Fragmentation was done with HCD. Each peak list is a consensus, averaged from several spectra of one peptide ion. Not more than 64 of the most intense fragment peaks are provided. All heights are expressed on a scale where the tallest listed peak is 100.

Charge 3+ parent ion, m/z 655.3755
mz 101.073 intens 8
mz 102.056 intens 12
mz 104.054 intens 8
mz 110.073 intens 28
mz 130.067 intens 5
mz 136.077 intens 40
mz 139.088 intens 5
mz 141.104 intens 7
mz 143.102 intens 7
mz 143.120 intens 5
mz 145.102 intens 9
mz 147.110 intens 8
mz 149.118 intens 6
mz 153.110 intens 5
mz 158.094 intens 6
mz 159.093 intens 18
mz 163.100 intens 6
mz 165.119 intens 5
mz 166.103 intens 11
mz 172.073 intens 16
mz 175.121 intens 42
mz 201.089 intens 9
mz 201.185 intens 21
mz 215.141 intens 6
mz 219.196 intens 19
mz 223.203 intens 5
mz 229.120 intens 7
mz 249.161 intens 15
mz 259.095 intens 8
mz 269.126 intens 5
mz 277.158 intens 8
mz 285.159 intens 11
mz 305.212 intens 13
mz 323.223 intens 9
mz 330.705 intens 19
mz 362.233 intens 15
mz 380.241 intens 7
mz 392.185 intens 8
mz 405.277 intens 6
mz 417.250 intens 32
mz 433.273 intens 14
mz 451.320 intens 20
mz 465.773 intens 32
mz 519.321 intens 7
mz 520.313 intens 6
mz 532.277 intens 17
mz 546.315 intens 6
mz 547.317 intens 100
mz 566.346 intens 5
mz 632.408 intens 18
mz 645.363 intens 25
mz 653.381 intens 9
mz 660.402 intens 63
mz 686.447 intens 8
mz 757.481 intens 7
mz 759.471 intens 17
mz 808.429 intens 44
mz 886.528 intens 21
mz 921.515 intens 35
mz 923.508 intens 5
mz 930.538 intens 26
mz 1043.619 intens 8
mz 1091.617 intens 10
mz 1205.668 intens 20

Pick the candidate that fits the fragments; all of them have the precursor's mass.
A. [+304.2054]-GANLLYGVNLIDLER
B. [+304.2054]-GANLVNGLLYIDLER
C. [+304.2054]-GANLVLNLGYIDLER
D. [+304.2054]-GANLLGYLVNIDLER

Best fit: B
A count of matched b and y ions gives 8 for A, 16 for B, 11 for C and 8 for D.

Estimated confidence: 99%
Peak labels:
175.12 y1+
417.25 y3+
532.28 y4+
645.36 y5+
808.43 y6+
921.52 y7+
1091.62 y9+
546.32 y9++
1205.67 y10+
362.23 b1+
433.27 b2+
547.32 b3+
660.40 b4+
759.47 b5+
930.54 b7+
1043.62 b8+
158.09 y1-NH3+
405.28 a2+
519.32 a3+
632.41 a4+
172.07 int(NG)
229.12 int(ID)
249.16 int(LY-CO)
277.16 int(LY)
285.16 int(NGL)
392.19 int(YID)
102.06 imm E
136.08 imm Y
305.21 tag ion